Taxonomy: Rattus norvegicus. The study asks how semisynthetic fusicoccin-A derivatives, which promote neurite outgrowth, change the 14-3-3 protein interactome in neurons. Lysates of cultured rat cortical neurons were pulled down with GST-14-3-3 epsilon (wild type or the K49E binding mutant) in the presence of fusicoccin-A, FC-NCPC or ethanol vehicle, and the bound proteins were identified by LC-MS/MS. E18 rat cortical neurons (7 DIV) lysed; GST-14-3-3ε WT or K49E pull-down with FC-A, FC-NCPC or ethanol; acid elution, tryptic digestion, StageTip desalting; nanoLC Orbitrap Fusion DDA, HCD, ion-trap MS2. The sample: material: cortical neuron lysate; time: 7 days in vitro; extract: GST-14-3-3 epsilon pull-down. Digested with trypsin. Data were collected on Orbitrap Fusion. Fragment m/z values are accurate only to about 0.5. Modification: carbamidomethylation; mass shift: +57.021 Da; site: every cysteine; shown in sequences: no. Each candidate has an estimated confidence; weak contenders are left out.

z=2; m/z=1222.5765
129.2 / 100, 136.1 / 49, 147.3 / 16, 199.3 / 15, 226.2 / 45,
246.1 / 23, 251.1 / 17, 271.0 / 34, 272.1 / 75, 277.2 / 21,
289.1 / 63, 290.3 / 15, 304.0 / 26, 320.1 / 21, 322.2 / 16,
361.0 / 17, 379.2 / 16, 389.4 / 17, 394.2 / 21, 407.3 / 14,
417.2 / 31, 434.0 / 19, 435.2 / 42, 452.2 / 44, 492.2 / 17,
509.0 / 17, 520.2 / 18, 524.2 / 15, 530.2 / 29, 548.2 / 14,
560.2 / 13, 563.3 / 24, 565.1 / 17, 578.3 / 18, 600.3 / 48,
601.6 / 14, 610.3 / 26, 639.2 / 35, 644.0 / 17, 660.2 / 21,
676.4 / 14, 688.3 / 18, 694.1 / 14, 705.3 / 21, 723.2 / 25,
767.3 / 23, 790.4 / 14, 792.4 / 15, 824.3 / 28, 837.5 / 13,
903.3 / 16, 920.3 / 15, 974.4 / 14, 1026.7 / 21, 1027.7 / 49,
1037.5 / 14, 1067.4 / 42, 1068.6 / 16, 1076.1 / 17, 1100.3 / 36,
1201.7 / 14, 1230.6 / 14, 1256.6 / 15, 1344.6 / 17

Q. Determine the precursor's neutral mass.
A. The expression (m/z − 1.00728) × 2 evaluates to 2443.138 Da.

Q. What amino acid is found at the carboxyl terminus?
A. Lysine (K)

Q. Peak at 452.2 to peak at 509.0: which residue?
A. For a gap of 56.8, the match is glycine (G), with residue mass 57.0.

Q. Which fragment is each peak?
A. y(2) 246.1; y(4) 524.2; y(5) 639.2; y(6) 767.3; y(7) 824.3; y(9) 1067.4; y(10) 1230.6; y(11) 1344.6; b(2) 289.1; b(3) 452.2; b(4) 509.0; b(5) 610.3; b(6) 723.2; y(8)-H2O 920.3; b(2)-H2O 271.0; b(3)-H2O 434.0; b(3)-NH3 435.2; b(6)-H2O 705.3; b(9) or b(18)(2+) 1100.3; imm Y 136.1; y(9) isotope 1068.6

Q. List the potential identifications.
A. CKYGTLIYTNYENGKDDYVK
Assignment confidence: firm, 99%

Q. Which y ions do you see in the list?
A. y2, y4, y5, y6, y7, y9, y10 and y11.

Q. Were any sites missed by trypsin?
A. Cleavage did not occur after K2 and K15; the total is 2.

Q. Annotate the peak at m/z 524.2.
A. It is y(4) at m/z 524.2: the last 4 residues (DYVK), charge 1+.